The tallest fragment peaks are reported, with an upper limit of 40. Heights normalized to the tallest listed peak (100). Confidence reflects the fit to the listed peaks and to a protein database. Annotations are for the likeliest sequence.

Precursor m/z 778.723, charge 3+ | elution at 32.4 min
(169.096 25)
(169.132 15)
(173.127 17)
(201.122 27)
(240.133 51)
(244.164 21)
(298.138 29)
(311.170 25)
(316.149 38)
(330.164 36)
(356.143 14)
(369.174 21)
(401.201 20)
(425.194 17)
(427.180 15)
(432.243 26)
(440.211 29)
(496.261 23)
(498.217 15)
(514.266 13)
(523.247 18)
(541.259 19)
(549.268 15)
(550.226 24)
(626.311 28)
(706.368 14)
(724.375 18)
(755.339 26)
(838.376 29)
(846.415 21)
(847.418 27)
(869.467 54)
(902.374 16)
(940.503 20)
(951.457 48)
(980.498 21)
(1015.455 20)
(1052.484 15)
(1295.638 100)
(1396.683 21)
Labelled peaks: [(496.261, "y4"), (755.339, "y7 +GSD"), (902.374, "y8 +M(+15.99)"), (1015.455, "y9 +L"), (425.194, "b3 +(+43.01)-IMH"), (724.375, "b6 +VSL"), (838.376, "y8-CH4SO"), (951.457, "y9-CH4SO"), (706.368, "b6-H2O")]
Call: (+43.01)-IMHVSLPIGNTILM(+15.99)GSDSHPR
Match confidence: very low
Neutral mass: 2333.147 Da

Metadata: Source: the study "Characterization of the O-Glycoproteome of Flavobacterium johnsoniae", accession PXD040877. Taxonomy: Flavobacterium johnsoniae UW101. Experimental condition: strain: UW101; material: soluble fraction; extract: SDS-PAGE gel bands, trypsin digest. Protease for the digest: trypsin. Analysis was carried out on Orbitrap Fusion Lumos.